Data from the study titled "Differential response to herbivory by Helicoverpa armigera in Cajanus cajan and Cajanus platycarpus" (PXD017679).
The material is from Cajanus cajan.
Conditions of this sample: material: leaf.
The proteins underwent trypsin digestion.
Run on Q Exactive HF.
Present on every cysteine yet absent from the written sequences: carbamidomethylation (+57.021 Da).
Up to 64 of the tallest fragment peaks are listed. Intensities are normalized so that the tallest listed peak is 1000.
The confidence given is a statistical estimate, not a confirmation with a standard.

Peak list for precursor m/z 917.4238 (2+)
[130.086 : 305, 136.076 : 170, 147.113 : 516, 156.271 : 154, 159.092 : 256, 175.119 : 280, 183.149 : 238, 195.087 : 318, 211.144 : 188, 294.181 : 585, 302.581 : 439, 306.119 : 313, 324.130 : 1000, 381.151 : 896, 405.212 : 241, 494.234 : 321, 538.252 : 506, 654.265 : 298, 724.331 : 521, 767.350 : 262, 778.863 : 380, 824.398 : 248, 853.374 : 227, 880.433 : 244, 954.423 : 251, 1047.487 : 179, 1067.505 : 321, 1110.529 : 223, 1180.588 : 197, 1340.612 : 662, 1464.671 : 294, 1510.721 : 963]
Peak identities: y1+ +K = 147.113, y2+ +F = 294.181, y4+ +DE = 538.252, y5+ +W = 724.331, y6+ +E = 853.374, y7+ +T = 954.423, y8+ +L = 1067.505, y9+ +I = 1180.588, y10+ +C = 1340.612, y12+ +GL = 1510.721, y13++ +H = 824.398, b3+ +DAH = 324.130, b4+ +G = 381.151, b5+ +L = 494.234, b6+ +C = 654.265, b7+ +I = 767.350, b8+ +L = 880.433, b10+ +TE = 1110.529, y1-NH3+ = 130.086, y3-H2O+ = 405.212, b3-H2O+ = 306.119, int HG = 195.087, immonium W = 159.092
Peptide: DAHGLCILTEWDEFK (confidence 99%)
Elemental formula: C82H120N20O26S | Calculated monoisotopic mass: 1832.8403 Da | Intensity explained: 81% | Protein match: UDP-glucose 6-dehydrogenase (KK1_019333, A0A151TCG2) | Residues: 334-348 | Stretches of unproven order: D1-A2, D12-E13